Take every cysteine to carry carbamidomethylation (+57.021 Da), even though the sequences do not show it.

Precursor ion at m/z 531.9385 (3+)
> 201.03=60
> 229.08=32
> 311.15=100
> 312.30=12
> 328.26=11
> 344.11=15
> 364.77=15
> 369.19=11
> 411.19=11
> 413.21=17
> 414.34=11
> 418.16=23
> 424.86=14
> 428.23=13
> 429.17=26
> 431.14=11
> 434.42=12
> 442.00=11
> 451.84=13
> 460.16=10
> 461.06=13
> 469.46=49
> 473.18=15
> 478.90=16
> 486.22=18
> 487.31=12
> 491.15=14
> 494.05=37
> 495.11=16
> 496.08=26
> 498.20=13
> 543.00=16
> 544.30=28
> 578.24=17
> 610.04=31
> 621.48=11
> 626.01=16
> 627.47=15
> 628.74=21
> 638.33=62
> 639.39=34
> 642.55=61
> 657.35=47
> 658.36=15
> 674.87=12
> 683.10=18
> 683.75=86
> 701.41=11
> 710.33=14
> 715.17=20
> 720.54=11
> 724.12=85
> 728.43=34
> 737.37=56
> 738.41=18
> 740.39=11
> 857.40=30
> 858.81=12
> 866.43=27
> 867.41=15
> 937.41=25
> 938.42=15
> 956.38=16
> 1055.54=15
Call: DLDSIIAEVKAQYE [99%]
Modifications: none | Monoisotopic mass: 1592.7934 Da | Explained intensity: 67% | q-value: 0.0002 | Residues the ladder does not order: D1-L2
Explained peaks:
> 201.03=60 a2
> 229.08=32 b2
> 311.15=100 y2
> 312.30=12 unassigned
> 328.26=11 unassigned
> 344.11=15 b3
> 364.77=15 b7++
> 369.19=11 y6++
> 411.19=11 unassigned
> 413.21=17 b4-H2O
> 414.34=11 unassigned
> 418.16=23 unassigned
> 424.86=14 unassigned
> 428.23=13 unassigned
> 429.17=26 b8++
> 431.14=11 b4
> 434.42=12 unassigned
> 442.00=11 unassigned
> 451.84=13 unassigned
> 460.16=10 unassigned
> 461.06=13 unassigned
> 469.46=49 y8++
> 473.18=15 unassigned
> 478.90=16 b9++
> 486.22=18 unassigned
> 487.31=12 unassigned
> 491.15=14 unassigned
> 494.05=37 unassigned
> 495.11=16 unassigned
> 496.08=26 unassigned
> 498.20=13 unassigned
> 543.00=16 b10++
> 544.30=28 b5
> 578.24=17 b11++
> 610.04=31 unassigned
> 621.48=11 unassigned
> 626.01=16 y11++
> 627.47=15 unassigned
> 628.74=21 unassigned
> 638.33=62 y5
> 639.39=34 y5 isotope
> 642.55=61 b12++
> 657.35=47 b6
> 658.36=15 b6 isotope
> 674.87=12 unassigned
> 683.10=18 unassigned
> 683.75=86 y12++
> 701.41=11 unassigned
> 710.33=14 b7-H2O
> 715.17=20 unassigned
> 720.54=11 unassigned
> 724.12=85 b13++
> 728.43=34 b7
> 737.37=56 y6
> 738.41=18 y6 isotope
> 740.39=11 unassigned
> 857.40=30 b8
> 858.81=12 unassigned
> 866.43=27 y7
> 867.41=15 y7 isotope
> 937.41=25 y8
> 938.42=15 y8 isotope
> 956.38=16 unassigned
> 1055.54=15 unassigned

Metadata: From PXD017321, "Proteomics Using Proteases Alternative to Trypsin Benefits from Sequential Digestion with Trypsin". The sample was sourced from Schizosaccharomyces pombe OY26. Conditions of this sample: strain: oy26; material: whole cell lysate; extract: in-gel digest with AspN. Proteolysis was carried out with Asp-N. Precursors were fragmented using CID; instrument: LTQ Orbitrap Elite. The fragment scans are low resolution (about ±0.5 m/z).